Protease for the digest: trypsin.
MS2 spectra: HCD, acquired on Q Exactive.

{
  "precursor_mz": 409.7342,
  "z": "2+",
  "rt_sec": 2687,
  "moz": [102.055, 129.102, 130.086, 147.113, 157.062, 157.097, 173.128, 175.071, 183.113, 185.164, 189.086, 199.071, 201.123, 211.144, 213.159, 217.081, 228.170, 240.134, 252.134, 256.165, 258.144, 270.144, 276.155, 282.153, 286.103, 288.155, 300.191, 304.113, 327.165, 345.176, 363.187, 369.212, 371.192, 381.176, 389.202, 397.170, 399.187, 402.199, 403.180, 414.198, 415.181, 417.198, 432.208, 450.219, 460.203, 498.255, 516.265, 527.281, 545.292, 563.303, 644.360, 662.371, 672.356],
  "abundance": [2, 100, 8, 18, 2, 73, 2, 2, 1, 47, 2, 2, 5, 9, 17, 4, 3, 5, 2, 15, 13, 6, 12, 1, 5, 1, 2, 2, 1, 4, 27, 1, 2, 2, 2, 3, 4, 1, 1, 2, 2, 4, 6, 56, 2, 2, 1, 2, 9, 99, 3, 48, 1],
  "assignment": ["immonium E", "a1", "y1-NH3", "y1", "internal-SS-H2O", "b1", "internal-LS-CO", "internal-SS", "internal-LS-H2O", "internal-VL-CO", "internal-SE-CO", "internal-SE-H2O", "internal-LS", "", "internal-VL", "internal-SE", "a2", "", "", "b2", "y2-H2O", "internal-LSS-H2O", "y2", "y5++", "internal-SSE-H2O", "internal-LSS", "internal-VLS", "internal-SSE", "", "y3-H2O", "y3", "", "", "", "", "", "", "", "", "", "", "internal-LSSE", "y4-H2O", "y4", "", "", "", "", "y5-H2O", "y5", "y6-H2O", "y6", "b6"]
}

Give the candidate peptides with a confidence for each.
[+43.0058]-LVLSSEK
Match confidence: good, 85%
Competing matches: something unlisted, speculative, 15%

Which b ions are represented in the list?
b1, b2 and b6.

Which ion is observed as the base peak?
m/z 129.102 is due to a1, that is, the first residue (L), charge 1+, minus CO.